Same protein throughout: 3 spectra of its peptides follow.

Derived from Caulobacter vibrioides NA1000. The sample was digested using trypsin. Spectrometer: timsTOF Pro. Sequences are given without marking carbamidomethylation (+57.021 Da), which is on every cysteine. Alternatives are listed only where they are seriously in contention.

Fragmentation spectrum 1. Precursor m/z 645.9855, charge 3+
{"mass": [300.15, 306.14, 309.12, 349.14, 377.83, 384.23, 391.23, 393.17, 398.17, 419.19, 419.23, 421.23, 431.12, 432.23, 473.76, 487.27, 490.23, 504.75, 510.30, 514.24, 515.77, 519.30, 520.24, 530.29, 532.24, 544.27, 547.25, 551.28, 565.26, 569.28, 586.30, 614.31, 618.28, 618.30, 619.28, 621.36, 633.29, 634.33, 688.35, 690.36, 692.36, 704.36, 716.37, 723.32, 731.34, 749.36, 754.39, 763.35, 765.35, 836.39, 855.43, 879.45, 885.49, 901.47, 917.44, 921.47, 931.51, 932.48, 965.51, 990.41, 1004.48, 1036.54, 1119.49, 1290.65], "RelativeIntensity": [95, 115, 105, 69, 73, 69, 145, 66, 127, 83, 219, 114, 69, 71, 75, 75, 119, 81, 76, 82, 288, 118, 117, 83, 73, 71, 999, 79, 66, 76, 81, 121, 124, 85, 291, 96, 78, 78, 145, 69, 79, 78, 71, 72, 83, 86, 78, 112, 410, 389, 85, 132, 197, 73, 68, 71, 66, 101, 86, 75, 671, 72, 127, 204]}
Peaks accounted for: y3 +EDR 419.19, y4 +A 490.23, y5 +G 547.25, y6 +A 618.28, y7 +F 765.35, y8 +A 836.39, y10 +PA 1004.48, y11 +D 1119.49, b4 419.23, b7 +VEG 704.36, b9 +LD 932.48, a4 391.23
Peptide: AIAYVEGLDPAAFAGAEDR
Certainty: firm

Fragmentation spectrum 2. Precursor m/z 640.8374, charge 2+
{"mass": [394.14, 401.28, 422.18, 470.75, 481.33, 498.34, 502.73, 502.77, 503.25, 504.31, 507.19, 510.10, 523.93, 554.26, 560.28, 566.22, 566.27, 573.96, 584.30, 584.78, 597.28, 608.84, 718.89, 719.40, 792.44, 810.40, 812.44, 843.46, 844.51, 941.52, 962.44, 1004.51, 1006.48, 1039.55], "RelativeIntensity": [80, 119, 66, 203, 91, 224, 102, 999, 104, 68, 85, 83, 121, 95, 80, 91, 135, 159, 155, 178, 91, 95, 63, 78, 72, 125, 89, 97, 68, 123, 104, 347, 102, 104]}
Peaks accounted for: y3 +LIR 401.28, y4 +P 498.34, y6 +M(ox)F 792.44, y8 +PD 1004.51, y8^2+ 502.77, y9^2+ +Y 584.30, PDM(ox)F internal 507.19
Peptide: LYPDM(ox)FPLIR
Certainty: firm

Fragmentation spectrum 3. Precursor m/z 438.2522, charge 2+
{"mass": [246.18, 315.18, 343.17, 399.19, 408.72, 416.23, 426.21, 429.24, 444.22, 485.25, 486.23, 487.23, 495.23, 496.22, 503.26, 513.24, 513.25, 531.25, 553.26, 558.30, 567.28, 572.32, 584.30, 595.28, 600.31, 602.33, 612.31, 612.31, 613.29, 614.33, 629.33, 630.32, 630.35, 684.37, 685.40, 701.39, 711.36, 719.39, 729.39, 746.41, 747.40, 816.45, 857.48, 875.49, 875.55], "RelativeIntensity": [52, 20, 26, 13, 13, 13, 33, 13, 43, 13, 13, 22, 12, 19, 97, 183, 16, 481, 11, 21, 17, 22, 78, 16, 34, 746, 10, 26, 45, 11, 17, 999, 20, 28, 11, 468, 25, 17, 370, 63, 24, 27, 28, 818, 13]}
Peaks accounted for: y2 +VK 246.18, y7 719.39, b3 +RGE 343.17, b4 +T 444.22, b5 +S 531.25, b6 +V 630.32, b7 +V 729.39, b4-H2O 426.21, b5-H2O 513.24, b6-H2O 612.31, b6-NH3 613.29, a3 315.18, a4 416.23, a5 503.26, a6 602.33, a7 701.39, p-H2O^2+ 429.24, p 875.49
Peptide: RGETSVVK
Certainty: firm

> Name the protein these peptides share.
DUF1993 domain-containing protein (CCNA_03769, A0A0H3CD32).

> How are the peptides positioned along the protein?
LYPDMFPLIR (46-55), AIAYVEGLDPAAFAGAEDR (96-114), RGETSVVK (121-128).

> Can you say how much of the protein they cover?
The coverage comes to 37 of 168 residues, or 22%.